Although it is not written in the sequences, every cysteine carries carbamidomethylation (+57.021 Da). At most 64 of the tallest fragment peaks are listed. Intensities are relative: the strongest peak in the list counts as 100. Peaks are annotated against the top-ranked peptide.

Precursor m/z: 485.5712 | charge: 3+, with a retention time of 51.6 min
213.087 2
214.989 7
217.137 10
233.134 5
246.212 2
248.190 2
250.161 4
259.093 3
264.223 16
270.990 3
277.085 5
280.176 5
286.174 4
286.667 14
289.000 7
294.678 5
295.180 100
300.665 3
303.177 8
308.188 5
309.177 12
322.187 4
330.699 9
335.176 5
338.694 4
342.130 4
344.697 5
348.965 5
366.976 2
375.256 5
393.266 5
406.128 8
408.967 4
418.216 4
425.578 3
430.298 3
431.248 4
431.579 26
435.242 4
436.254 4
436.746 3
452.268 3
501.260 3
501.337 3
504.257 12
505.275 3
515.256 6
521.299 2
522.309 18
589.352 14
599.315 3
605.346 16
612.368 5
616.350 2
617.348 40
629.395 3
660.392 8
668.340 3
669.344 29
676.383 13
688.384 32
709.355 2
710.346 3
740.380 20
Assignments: 264.22 y(2), 393.27 y(3), 522.31 y(4), 669.34 y(5), 335.18 y(5)^2, 740.38 y(6), 250.16 b(2), 435.24 b(4), 246.21 y(2)-H2O, 375.26 y(3)-H2O, 605.35 y(5)-CH4SO, 303.18 y(5)-CH4SO^2, 676.38 y(6)-CH4SO, 233.13 b(2)-NH3, 418.22 b(4)-NH3, 617.35 b(6)-H3PO4, 309.18 b(6)-H3PO4^2, 688.38 b(7)-H3PO4, 344.70 b(7)-H3PO4^2, 406.13 internal M(+15.99)EE
Assignment: SR(+6.02)QGS(+79.97)LAM(+15.99)EELK(+4.03), almost certain
Mods: a heavy SILAC label on R2, phosphorylation on S5, oxidation on M8 and a SILAC label on K12
Intensity explained: 44%
Cleavages seen: 7 of 11
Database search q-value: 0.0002
Protein match: Leukosialin (SPN, P16150)
Position in protein: 351-362
Residues the ladder does not order: S1-R2, Q3-G4, S5-L6, L11-K12

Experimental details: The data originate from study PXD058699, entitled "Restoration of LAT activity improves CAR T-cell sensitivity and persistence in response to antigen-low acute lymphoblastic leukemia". The sample was prepared from Homo sapiens. Conditions of this sample: strain: Jurkat (CD22BBz CAR clone) co-incubated with NALM6; material: cells; time: 15 min co-incubation; extract: phosphopeptides (TiO2 and Fe-NTA enrichment); fraction: high pH fraction 11. Proteolytic enzyme: trypsin. Acquired on Q Exactive HF-X with HCD.